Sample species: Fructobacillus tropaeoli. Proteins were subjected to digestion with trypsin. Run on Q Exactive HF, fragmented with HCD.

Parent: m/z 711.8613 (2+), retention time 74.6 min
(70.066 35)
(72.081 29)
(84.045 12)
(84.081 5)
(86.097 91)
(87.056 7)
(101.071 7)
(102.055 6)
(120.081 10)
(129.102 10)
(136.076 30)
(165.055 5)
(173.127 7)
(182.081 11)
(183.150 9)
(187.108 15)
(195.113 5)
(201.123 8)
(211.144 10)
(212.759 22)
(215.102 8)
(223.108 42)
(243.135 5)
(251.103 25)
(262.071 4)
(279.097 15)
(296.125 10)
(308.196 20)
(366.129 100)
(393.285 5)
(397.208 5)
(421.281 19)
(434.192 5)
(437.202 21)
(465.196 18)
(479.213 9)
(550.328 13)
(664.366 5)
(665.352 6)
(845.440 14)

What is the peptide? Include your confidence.
SYDVLPPLLENY
How sure: 0.99

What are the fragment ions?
{"b3": 366.129, "immonium L/I": 86.097, "a2": 223.108, "immonium P": 70.066, "immonium Y": 136.076, "immonium V": 72.081, "b2": 251.103, "a4": 437.202, "internal LPP": 308.196, "internal LPPL": 421.281, "b4": 465.196, "y2-NH3": 279.097, "internal DV-CO": 187.108, "y7": 845.440, "immonium E-H2O": 84.045, "y1": 182.081, "y2": 296.125, "internal LP": 211.144, "internal LP-CO": 183.150, "internal DV": 215.102, "immonium N": 87.056, "immonium E": 102.055, "internal PPLLEN": 664.366, "internal LE": 243.135, "internal PP": 195.113}

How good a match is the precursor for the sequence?
The expected m/z is 711.8612, making the error +0.1 ppm.

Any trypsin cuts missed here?
Count: 0.